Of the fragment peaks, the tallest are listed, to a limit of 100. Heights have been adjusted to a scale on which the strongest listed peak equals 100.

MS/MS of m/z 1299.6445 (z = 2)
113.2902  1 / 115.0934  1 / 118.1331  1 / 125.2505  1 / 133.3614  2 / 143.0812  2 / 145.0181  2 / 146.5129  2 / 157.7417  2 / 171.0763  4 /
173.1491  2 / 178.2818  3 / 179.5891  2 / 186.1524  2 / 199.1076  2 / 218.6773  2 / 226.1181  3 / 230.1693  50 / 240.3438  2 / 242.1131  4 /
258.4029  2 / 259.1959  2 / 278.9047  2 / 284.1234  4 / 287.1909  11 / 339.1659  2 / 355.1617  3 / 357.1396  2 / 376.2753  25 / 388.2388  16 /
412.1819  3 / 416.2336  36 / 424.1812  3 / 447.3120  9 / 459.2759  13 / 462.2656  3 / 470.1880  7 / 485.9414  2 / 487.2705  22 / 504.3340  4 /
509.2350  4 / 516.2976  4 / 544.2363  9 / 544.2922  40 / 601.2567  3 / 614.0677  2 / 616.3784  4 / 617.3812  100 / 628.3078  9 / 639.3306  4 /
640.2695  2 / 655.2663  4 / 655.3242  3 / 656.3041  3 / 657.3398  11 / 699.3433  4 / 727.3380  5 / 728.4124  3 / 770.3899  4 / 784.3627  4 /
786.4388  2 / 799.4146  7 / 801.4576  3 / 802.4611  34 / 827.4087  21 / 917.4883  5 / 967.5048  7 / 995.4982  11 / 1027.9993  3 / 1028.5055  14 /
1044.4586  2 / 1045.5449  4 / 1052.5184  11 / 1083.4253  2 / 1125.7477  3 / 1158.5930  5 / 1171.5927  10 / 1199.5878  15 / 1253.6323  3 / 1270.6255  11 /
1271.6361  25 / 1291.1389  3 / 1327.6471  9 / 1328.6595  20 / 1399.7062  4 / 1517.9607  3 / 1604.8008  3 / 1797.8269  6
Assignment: (tmt)-GEAGP(ox)P(ox)GPAGFAGP(ox)P(ox)GADGQP(ox)GAK(tmt)
Conf.: high
Also possible: none
Modified residues: a TMT 6/10/11-plex tag on the N-terminus, oxidation on P5, oxidation on P6, oxidation on P14, oxidation on P15, oxidation on P21 and a TMT 6/10/11-plex tag on K24
Monoisotopic mass: 2597.2764 Da
Error: -0.7 ppm
Intensity explained: 82%
Bonds covered: 20 of 23
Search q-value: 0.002
Protein match: Collagen alpha-1(I) chain (Col1a1, P11087)
Measured neutral mass: 2597.274 Da
Stretches of unproven order: P8-A9, G16-A17, G19-Q20
Peak identities: 143.0812 -> int. GP(ox)-CO; 171.0763 -> int. GP(ox); 226.1181 -> int. GPA; 230.1693 -> intact tag; 242.1131 -> int. QP(ox); 259.1959 -> a1; 284.1234 -> int. GP(ox)P(ox); 287.1909 -> b1; 339.1659 -> int. P(ox)GPA; 355.1617 -> int. AGP(ox)P(ox); 357.1396 -> int. P(ox)GAD; 376.2753 -> y1; 388.2388 -> a2; 416.2336 -> b2; 447.3120 -> y2; 459.2759 -> a3; 470.1880 -> int. P(ox)P(ox)GAD; 487.2705 -> b3; 504.3340 -> y3; 509.2350 -> int. P(ox)P(ox)GPAG; 516.2976 -> a4; 544.2922 -> b4; 617.3812 -> y4; 639.3306 -> b5-H2O; 657.3398 -> b5; 728.4124 -> y5-NH3; 770.3899 -> b6; 799.4146 -> a7; 802.4611 -> y6; 827.4087 -> b7; 917.4883 -> y7; 967.5048 -> a9; 995.4982 -> b9; 1027.9993 -> y20^2; 1045.5449 -> y9; 1052.5184 -> b10; 1158.5930 -> y10; 1171.5927 -> a11; 1199.5878 -> b11; 1253.6323 -> y11-H2O; 1270.6255 -> b12; 1271.6361 -> y11; 1291.1389 -> parent-NH3^2; 1327.6471 -> b13; 1328.6595 -> y12; 1399.7062 -> y13

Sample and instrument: Sample: Mus musculus. Recorded for this sample: strain: C57BL/6J; genotype: wild type. Proteins were subjected to digestion with trypsin. The instrument in this experiment was Orbitrap Fusion Lumos.